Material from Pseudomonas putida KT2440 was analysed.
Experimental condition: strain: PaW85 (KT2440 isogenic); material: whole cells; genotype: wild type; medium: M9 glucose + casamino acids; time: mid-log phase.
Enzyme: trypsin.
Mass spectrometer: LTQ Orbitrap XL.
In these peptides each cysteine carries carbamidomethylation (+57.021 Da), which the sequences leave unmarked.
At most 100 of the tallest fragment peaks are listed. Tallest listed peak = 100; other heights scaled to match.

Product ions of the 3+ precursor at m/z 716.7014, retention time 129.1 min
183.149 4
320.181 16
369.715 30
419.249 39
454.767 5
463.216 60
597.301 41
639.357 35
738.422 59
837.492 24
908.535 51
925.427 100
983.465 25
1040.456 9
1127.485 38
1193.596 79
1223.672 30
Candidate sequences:
* RLSPNAVVAISDPSWENHR, 45%
* RISPNAVVAISDPSWENHR, 45%
I/L variants: identical fragment masses.
Observed mass: 2147.082 Da
Fragment ions for the first candidate:
- y7+, 925.427
- y7++, 463.216
- y8+, 1040.456
- y9+, 1127.485
- b6+, 639.357
- b6++, 320.181
- b7+, 738.422
- b7++, 369.715
- b8+, 837.492
- b8++, 419.249
- b9+, 908.535
- b9++, 454.767
- b12+, 1223.672